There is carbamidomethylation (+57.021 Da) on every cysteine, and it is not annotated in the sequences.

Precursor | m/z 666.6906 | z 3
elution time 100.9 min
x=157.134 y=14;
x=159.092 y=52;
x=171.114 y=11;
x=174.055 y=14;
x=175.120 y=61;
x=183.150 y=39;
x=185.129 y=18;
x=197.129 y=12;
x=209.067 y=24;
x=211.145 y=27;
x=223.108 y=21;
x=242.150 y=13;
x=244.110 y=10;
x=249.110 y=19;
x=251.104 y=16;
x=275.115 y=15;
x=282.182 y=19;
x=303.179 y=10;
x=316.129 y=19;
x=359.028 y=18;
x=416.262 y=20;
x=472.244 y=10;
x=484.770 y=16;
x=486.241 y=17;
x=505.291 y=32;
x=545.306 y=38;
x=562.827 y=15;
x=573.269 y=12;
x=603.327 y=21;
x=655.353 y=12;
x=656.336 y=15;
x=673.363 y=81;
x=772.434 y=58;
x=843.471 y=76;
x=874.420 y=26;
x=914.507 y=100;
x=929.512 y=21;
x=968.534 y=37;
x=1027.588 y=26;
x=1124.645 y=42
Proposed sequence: LAWQGAGW[Trp->Kynurenin]PLAAVQELQR (weak, 45%); alternatively LAW[Trp->Kynurenin]QGAGWPLAAVQELQR (weak, 45%)
Positional isomers that this scan does not fully resolve.
Taxon: Chlamydomonas reinhardtii; Precursor neutral mass: 1997.050 Da
Assignments, taking the likeliest candidate: 175.120 [y_1] | 303.179 [y_2] | 416.262 [y_3] | 545.306 [y_4] | 673.363 [y_5] | 772.434 [y_6] | 843.471 [y_7] | 914.507 [y_8] | 1027.588 [y_9] | 1124.645 [y_10] | 562.827 [y_10^2+] | 185.129 [b_2] | 874.420 [b_8] | 655.353 [y_5-18] | 656.336 [y_5-17] | 505.291 [y_9-18^2+] | 157.134 [a_2] | 171.114 [internal-AV] | 183.150 [internal-PL-28] | 211.145 [internal-PL] | 242.150 [internal-LQ] | 282.182 [internal-PLA] | 159.092 [imm. W]

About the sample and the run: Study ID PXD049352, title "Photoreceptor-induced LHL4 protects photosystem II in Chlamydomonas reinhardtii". The sample is from Chlamydomonas reinhardtii. Proteins were cut into peptides with trypsin. MS instrument: Orbitrap Exploris 480.